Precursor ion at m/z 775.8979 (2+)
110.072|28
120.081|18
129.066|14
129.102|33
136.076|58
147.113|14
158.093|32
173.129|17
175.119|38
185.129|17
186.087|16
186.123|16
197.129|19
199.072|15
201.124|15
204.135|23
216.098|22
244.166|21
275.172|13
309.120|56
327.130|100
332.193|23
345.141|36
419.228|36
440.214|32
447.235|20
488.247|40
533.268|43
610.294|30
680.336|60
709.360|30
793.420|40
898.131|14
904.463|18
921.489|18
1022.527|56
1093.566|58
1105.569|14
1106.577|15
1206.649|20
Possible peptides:
1) ESQLATQLFNSGAGK, near certain, 99%
PTMs: none; Chemical formula: C66H107N19O24; Theoretical neutral mass: 1549.7736 Da; Precursor error: +4.9 ppm; Share of listed intensity explained: 59%; Residues the ladder does not order: E1-Q3, T6-Q7
Peaks accounted for:
327.13 → b(3)-H2O
680.34 → y(7)
1093.57 → y(11)
1022.53 → y(10)
533.27 → y(6)
793.42 → y(8)
419.23 → y(5)
345.14 → b(3)
129.10 → y(1)-H2O
440.21 → b(4)-H2O
332.19 → y(4)
204.14 → y(2)
216.10 → SQ internal
1206.65 → y(12)
120.08 → imm(F)
185.13 → LA internal
186.09 → GAG internal
186.12 → y(2)-H2O
199.07 → b(2)-H2O
147.11 → y(1)
129.07 → GA internal
275.17 → y(3)

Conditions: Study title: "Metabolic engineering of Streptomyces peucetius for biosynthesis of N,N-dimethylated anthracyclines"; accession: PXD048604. Organism of origin: Streptomyces peucetius subsp. caesius. Digestion: trypsin. Instrument and fragmentation method: Q Exactive HF, HCD.